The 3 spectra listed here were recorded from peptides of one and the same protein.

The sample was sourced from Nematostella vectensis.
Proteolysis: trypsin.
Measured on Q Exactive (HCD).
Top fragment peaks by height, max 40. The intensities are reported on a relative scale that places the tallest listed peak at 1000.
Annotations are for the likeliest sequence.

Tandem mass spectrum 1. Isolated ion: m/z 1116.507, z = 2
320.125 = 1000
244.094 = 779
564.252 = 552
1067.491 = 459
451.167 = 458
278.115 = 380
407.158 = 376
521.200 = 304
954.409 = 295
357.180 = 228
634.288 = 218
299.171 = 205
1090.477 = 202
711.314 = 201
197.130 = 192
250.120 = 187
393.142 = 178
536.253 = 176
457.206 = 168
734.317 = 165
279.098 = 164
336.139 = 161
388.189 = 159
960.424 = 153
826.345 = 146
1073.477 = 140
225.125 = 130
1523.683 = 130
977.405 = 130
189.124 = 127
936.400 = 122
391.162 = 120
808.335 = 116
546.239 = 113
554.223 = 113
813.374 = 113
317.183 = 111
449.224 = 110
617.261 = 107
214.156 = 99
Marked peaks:
189.124 y2 +IG
317.183 y3 +Q
320.125 b3 +DGF
451.167 b4 +M
564.252 b5 +L
711.314 b6 +F
826.345 b7 +D
954.409 b8 +Q
1067.491 b9 +I
1523.683 b14
299.171 y3-H2O
1090.477 y10-H2O
546.239 b5-H2O
808.335 b7-H2O
936.400 b8-H2O
536.253 a5
244.094 internal DQ
250.120 internal NY-CO
278.115 internal NY
279.098 internal YD
336.139 internal GFM
357.180 internal DQI
391.162 internal FDQ
393.142 internal NYD
407.158 internal YDQ
449.224 internal GFML
521.200 internal NYDQ
First choice: DGFMLFDQIGDGNINYDQIG
ID confidence: very high

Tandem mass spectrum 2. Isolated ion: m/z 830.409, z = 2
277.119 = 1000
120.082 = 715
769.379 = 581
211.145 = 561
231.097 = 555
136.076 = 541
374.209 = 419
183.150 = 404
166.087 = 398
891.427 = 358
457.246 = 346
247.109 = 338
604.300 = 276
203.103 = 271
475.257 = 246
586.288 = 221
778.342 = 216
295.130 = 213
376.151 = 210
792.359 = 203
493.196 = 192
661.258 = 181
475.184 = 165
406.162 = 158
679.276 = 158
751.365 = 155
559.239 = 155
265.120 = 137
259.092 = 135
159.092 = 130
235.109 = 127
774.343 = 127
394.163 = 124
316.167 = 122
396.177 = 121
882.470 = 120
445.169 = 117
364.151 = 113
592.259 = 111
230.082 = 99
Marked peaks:
166.087 y1 +F
295.130 y2 +E
396.177 y3 +T
559.239 y4 +Y
769.379 y6 +PI
882.470 y7 +L
592.259 b5
778.342 b6 +W
891.427 b7 +L
277.119 y2-H2O
751.365 y6-H2O
316.167 b3-H2O
183.150 internal LP-CO
203.103 internal TE-CO
211.145 internal LP
231.097 internal TE
235.109 internal SF
247.109 internal YT-H2O
259.092 internal EE
265.120 internal YT
364.151 internal SFE
374.209 internal PIY
376.151 internal YTE-H2O
394.163 internal YTE
406.162 internal FEE
475.257 internal PIYT
493.196 internal SFEE
604.300 internal PIYTE
120.082 imm(F)
136.076 imm(Y)
159.092 imm(W)
First choice: VSFEEWLPIYTEF
ID confidence: very high

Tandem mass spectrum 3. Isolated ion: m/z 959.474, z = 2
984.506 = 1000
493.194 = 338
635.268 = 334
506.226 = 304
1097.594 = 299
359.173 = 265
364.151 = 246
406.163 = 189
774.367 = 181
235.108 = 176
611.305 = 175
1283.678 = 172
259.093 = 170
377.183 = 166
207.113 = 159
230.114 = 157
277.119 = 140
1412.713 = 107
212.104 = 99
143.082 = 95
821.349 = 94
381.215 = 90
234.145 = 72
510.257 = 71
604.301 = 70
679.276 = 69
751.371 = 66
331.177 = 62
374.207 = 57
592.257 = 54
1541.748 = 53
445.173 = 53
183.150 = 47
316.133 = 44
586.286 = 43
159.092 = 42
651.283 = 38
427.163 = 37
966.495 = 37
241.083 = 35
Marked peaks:
234.145 y2 +SK
381.215 y3 +F
510.257 y4 +E
611.305 y5 +T
774.367 y6 +Y
984.506 y8 +PI
1097.594 y9 +L
1283.678 y10 +W
1412.713 y11 +E
1541.748 y12 +E
143.082 b1 +[Carbamyl]-V
230.114 b2 +S
377.183 b3 +F
506.226 b4 +E
635.268 b5 +E
821.349 b6 +W
966.495 y8-H2O
212.104 b2-H2O
359.173 b3-H2O
207.113 internal SF-CO
235.108 internal SF
241.083 internal EE-H2O
259.093 internal EE
277.119 internal FE
364.151 internal SFE
374.207 internal PIY
406.163 internal FEE
427.163 internal EEW-H2O
445.173 internal EEW
493.194 internal SFEE
604.301 internal PIYTE
751.371 internal PIYTEF
159.092 imm(W)
First choice: [Carbamyl]-VSFEEWLPIYTEFSK
ID confidence: high

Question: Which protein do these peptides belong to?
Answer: EF-hand domain-containing protein (NEMVEDRAFT_v1g160634, A7RMQ2).

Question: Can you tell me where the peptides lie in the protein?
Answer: DGFMLFDQIGDGNINYDQIG (13-32), VSFEEWLPIYTEF (60-72), VSFEEWLPIYTEFSK (60-74).

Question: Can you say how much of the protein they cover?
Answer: 24% of the sequence (35 out of 146 residues).